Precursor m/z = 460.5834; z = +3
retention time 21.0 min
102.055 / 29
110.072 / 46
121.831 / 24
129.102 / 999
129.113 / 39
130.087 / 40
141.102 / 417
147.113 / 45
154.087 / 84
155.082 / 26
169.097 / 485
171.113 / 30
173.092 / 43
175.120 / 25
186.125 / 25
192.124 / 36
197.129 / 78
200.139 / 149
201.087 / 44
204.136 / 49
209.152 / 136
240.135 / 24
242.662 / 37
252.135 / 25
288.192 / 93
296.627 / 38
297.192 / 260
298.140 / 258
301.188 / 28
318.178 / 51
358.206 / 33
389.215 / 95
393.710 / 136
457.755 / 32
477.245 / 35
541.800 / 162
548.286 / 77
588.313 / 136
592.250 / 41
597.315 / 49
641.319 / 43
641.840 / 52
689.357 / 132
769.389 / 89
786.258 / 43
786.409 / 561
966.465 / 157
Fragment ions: 147.113 is y1, 204.136 is y2, 318.178 is y3, 389.215 is y4, 588.313 is y6, 689.357 is y7, 786.409 is y8, 393.710 is y8(2+), 457.755 is y9(2+), 541.800 is y11(2+), 641.840 is y13(2+), 169.097 is b2, 298.140 is b3, 129.102 is y1-H2O, 130.087 is y1-NH3, 186.125 is y2-H2O, 769.389 is y8-NH3, 597.315 is y12-H2O(2+), 141.102 is a2, 155.082 is internal-TA-H2O, 173.092 is internal-TA, 200.139 is internal-AK, 201.087 is internal-AE, 297.192 is internal-PAK, 102.055 is Imm-E
Potential peptides:
1. PAEPAKPTAQANGK, probability 0.99
PTMs: none; Precursor mass error: +5.7 ppm; Matched intensity: 79%; Bond coverage: 11 of 13; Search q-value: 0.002; Species: Amycolatopsis mediterranei; Neutral mass: 1378.728 Da

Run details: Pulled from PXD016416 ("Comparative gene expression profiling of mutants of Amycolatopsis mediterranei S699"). Source species: Amycolatopsis mediterranei S699. Cells lysed in SDS/DTT buffer with heat-freeze cycles and bead beating, acetone/TCA precipitation, trypsin digestion (in-solution or in-gel), nanoLC C18 reversed-phase with data-dependent MS/MS on an Orbitrap. Sample details: material: cells. Digestion: trypsin. Data acquired on Q Exactive.